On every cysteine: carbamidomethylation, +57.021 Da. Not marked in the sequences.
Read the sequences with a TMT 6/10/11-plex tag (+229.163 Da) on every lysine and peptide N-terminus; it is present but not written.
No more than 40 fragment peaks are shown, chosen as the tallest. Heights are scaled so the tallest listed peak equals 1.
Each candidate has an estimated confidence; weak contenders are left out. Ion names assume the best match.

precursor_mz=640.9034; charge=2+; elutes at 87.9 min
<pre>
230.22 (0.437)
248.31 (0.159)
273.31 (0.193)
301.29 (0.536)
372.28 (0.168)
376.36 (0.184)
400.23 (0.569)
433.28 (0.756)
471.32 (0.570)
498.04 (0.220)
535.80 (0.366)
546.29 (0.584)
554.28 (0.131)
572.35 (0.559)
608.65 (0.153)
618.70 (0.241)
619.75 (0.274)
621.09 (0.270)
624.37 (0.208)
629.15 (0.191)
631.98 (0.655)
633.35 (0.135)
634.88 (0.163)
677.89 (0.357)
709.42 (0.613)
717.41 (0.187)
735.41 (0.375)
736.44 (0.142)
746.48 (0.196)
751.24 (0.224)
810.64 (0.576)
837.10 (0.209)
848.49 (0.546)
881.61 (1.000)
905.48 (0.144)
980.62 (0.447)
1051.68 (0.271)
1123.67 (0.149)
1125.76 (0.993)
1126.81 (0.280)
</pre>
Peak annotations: 881.61: y6+; 433.28: y2+; 631.98: precursor-H2O++; 709.42: y4+; 546.29: y3+; 810.64: y5+; 471.32: b3+; 400.23: b2+; 572.35: b4+; 848.49: b6+; 301.29: b1+; 980.62: y7+; 735.41: b5+; 273.31: a1+; 717.41: b5-H2O+; 376.36: y1+; 372.28: a2+; 905.48: b7+; 736.44: b5+ isotope; 554.28: b4-H2O+
Suggested sequence: AVATYLGK (prob. 0.99)
Modifications: only the fixed ones
Formula: C54[13C]8H103N11[15N]2O15
Calculated mass: 1279.7906 Da
Mass error: +1.3 ppm
Matched intensity: 62%
Cleavages seen: 7 of 7
Source protein: T-complex protein 1 subunit gamma (PAPYR_254, A0ABQ8UV95)
Protein positions: 428-435
Organism: Paratrimastix pyriformis
Measured neutral mass: 1279.792 Da

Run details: Species sampled: Paratrimastix pyriformis. Recorded for this sample: material: cells; tmt channels: differential centrifugation subcellular fractions (LOPIT). Cleavage enzyme: trypsin. Acquisition details: instrument Orbitrap Fusion, fragmentation CID. Fragments were measured at unit resolution, so match them within 0.5 m/z.